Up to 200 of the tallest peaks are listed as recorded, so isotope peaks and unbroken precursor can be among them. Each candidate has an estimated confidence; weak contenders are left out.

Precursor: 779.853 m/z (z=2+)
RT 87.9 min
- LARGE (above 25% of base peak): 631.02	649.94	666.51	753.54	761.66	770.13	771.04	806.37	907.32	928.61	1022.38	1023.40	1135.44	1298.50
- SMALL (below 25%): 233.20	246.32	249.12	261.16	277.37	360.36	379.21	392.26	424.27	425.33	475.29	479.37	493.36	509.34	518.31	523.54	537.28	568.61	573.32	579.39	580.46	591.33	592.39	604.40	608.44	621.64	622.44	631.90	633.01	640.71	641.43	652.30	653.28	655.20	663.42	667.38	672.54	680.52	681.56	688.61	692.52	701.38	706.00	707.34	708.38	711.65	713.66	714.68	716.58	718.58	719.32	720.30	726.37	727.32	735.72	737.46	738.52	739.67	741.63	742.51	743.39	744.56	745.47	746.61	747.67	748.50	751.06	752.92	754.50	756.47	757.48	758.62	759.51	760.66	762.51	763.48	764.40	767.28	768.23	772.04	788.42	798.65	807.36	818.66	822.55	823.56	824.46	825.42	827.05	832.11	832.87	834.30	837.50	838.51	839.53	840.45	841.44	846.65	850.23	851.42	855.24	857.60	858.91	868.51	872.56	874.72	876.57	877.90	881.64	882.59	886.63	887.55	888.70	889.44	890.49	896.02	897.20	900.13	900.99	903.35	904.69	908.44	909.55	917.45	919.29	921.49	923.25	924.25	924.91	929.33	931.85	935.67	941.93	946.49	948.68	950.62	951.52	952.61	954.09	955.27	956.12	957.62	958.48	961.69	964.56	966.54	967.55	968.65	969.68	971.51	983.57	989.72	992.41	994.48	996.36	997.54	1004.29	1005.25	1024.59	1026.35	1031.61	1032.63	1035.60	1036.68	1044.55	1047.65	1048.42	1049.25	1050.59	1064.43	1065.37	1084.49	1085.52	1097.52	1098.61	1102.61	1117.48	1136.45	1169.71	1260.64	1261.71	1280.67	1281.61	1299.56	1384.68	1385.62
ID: FIYLDTSDEDNAR (high, 99%)
Formula: C67H99N17O26 | Calculated monoisotopic mass: 1557.6947 Da | Intensity explained: 37% | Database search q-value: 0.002 | Peptide ends: one end was not made by the enzyme | Residues the ladder does not order: F1-I2, D8-E9, D10-R13
Interpreted peaks:
- 261.16: b2
- 424.27: b3
- 425.33: b3 M+1
- 475.29: y4
- 509.34: a4
- 537.28: b4
- 640.71: y11-18^2+
- 649.94: y11^2+
- 652.30: b5
- 653.28: b5 M+1
- 719.32: y6
- 720.30: y6 M+1
- 753.54: b6
- 754.50: b6 M+1
- 771.04: prec-18^2+
- 806.37: y7
- 807.36: y7 M+1
- 840.45: b7
- 841.44: b7 M+1
- 889.44: y8-18
- 890.49: y8-18 M+1
- 907.32: y8
- 908.44: y8 M+1
- 1004.29: y9-18
- 1022.38: y9
- 1023.40: y9 M+1
- 1084.49: b9
- 1085.52: b9 M+1
- 1117.48: y10-18
- 1135.44: y10
- 1136.45: y10 M+1
- 1298.50: y11
- 1299.56: y11 M+1

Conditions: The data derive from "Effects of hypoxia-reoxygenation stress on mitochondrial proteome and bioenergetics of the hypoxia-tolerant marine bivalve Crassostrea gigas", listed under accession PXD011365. Source species: Magallana gigas. Experimental condition: material: gill mitochondria; extract: phosphoprotein-enriched mitochondrial proteins. The sample was digested using trypsin. Precursors were fragmented using CID. Fragment tolerance: 0.5 m/z.